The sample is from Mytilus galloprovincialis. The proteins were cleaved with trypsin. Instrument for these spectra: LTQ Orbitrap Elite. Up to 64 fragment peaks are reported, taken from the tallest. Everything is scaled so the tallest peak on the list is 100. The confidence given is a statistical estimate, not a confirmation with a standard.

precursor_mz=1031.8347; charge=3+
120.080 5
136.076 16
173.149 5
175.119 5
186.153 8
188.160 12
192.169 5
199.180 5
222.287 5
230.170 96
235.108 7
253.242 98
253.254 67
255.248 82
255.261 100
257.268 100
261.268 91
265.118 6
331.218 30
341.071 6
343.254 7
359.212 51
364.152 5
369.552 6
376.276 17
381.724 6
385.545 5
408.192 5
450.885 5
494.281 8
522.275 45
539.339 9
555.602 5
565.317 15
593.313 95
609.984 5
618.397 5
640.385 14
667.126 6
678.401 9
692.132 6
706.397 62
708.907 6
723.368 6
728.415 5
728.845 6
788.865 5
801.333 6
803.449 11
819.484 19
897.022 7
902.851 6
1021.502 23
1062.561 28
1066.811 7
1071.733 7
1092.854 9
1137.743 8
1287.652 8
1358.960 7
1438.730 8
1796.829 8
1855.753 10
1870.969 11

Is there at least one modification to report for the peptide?
Yes: a TMT 6/10/11-plex tag on the N-terminus, carbamidomethylation on C9 and a TMT 6/10/11-plex tag on K20.

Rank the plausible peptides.
[TMT6plex]-EYAILQDQC[Carbamidomethyl]FEYTDREYTYK[TMT6plex]
Posterior probability: 99%

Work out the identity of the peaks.
230.170 → intact tag
593.313 → b3
706.397 → b4
359.212 → b1
522.275 → b2
331.218 → a1
1062.561 → b7
819.484 → b5
376.276 → y1
136.076 → imm Y
565.317 → a3
640.385 → y3
803.449 → y4
539.339 → y2
678.401 → a4
494.281 → a2
120.080 → imm F